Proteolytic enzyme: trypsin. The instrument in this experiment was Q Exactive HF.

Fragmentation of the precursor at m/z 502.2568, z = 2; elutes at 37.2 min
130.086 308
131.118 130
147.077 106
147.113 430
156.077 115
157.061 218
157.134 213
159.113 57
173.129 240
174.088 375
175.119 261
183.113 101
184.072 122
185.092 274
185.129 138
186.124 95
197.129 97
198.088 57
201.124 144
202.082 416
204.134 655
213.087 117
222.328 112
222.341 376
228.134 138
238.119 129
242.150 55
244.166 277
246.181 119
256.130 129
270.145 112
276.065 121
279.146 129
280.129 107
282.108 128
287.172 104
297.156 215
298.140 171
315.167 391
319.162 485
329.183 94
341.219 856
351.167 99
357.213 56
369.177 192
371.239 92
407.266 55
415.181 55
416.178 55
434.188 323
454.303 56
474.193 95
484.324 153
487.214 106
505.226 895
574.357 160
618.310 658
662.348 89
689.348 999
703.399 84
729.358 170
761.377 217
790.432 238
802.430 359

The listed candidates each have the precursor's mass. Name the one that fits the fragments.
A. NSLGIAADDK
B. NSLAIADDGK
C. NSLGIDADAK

Choice B (NSLAIADDGK). Matched ions (b and y): 5 for A, 10 for B and 5 for C.

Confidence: 0.99
Peak assignments: 130.086: y1-NH3; 147.113: y1; 157.134: int. LA-CO; 173.129: int. SL-CO; 174.088: a2; 183.113: int. SL-H2O; 184.072: b2-H2O; 185.129: int. LA; 186.124: y2-H2O; 201.124: int. SL; 202.082: b2; 204.134: y2; 287.172: a3; 297.156: b3-H2O; 298.140: b3-NH3; 315.167: b3; 319.162: y3; 369.177: b4-NH3; 415.181: int. IADD; 416.178: y4-H2O; 434.188: y4; 487.214: y5-H2O; 505.226: y5; 618.310: y6; 689.348: y7; 802.430: y8